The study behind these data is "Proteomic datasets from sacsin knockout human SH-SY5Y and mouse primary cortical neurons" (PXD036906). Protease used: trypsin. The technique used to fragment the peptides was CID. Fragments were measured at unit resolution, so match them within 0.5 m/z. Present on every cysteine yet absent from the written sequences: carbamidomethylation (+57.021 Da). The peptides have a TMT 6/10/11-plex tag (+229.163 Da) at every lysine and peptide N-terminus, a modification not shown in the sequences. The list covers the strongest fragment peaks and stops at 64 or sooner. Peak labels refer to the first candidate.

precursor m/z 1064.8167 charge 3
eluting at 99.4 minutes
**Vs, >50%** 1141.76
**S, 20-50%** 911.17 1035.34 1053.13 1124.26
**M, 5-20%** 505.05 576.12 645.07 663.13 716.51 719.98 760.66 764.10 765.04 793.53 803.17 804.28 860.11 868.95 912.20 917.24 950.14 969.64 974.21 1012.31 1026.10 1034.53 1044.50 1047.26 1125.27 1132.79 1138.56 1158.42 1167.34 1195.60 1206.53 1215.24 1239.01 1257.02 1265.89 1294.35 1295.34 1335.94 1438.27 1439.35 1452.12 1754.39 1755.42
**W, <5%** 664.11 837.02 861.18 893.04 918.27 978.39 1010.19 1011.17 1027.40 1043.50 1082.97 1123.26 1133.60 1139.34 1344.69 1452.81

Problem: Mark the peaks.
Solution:
505.05 → y4
576.12 → y5
663.13 → y6
764.10 → y7
911.17 → y8
1010.19 → y9
1124.26 → y10
1294.35 → y12
1138.56 → y22^2+
1239.01 → y25^2+
803.17 → b6
860.11 → b7
917.24 → b8
1158.42 → b11
1754.39 → b16
950.14 → b18^2+
978.39 → b19^2+
1035.34 → b20^2+
1141.76 → b22^2+
1215.24 → b23^2+
1452.12 → b28^2+
868.95 → b16-H2O^2+
1335.94 → b26-H2O^2+ or b26-NH3^2+
664.11 → y6 13C
765.04 → y7 13C
861.18 → b7 13C
912.20 → y8 13C
918.27 → b8 13C
1011.17 → y9 13C
1125.27 → y10 13C
1295.34 → y12 13C
1755.42 → b16 13C

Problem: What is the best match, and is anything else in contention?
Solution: QEGTASGGPGSCDSSFGSGINVFTSANTDR, 0.98

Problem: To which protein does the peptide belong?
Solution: Protein VAC14 homolog (Vac14, Q80WQ2), residues 361 to 390.

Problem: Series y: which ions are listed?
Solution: y4, y5, y6, y7, y8, y9, y10, y12, y22 and y25.

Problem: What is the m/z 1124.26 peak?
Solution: m/z 1124.26: y10, the last 10 residues (NVFTSANTDR), charge 1+.